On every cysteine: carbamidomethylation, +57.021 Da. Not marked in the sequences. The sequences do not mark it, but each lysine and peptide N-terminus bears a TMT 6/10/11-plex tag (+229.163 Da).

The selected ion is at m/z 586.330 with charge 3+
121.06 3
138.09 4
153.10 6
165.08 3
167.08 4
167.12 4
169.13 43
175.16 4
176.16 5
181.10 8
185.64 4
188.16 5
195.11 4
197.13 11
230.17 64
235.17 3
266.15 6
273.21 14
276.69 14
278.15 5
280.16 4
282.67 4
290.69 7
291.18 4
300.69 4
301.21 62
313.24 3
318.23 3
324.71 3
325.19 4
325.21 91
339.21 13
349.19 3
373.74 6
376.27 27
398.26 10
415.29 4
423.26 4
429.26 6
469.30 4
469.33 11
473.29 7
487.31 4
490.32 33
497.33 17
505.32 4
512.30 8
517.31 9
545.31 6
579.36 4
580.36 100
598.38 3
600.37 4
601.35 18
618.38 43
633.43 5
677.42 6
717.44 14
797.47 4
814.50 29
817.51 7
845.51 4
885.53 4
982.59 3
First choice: APVT[+79.9663]PPAPVQNK - high
Mods: phosphorylation on T4
Theoretical neutral mass: 1755.9690 Da
Share of listed intensity explained: 66%
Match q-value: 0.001
From protein: DNA excision repair protein ERCC-6 (ERCC6, Q03468)
Location: 300-311
Species: Homo sapiens
Measured neutral mass: 1755.968 Da
Order not shown by the fragments: T4-P5
Peaks accounted for:
121.06 3 unknown
138.09 4 unknown
153.10 6 unknown
165.08 3 unknown
167.08 4 unknown
167.12 4 PP-CO internal
169.13 43 PV-CO internal
175.16 4 unknown
176.16 5 unknown
181.10 8 unknown
185.64 4 unknown
188.16 5 unknown
195.11 4 PP internal
197.13 11 PV internal
230.17 64 intact tag
235.17 3 unknown
266.15 6 PPA internal
273.21 14 a1+
276.69 14 unknown
278.15 5 unknown
280.16 4 unknown
282.67 4 unknown
290.69 7 unknown
291.18 4 unknown
300.69 4 unknown
301.21 62 b1+
313.24 3 unknown
318.23 3 unknown
324.71 3 unknown
325.19 4 PVQ internal
325.21 91 unknown
339.21 13 unknown
349.19 3 unknown
373.74 6 unknown
376.27 27 y1+
398.26 10 b2+
415.29 4 unknown
423.26 4 unknown
429.26 6 unknown
469.30 4 unknown
469.33 11 a3+
473.29 7 y2-NH3+
487.31 4 unknown
490.32 33 y2+
497.33 17 b3+
505.32 4 unknown
512.30 8 unknown
517.31 9 unknown
545.31 6 unknown
579.36 4 unknown
580.36 100 b4-H3PO4+
598.38 3 unknown
600.37 4 y3-H2O+
601.35 18 y3-NH3+
618.38 43 y3+
633.43 5 unknown
677.42 6 b5-H3PO4+
717.44 14 y4+
797.47 4 y5-NH3+
814.50 29 y5+
817.51 7 unknown
845.51 4 b7-H3PO4+
885.53 4 y6+
982.59 3 y7+

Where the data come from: organism=Homo sapiens. The sample: strain: KKU-100; material: biliary tract cancer cells; extract: IMAC phosphopeptide enrichment. Protease: trypsin. Data acquired on Q Exactive.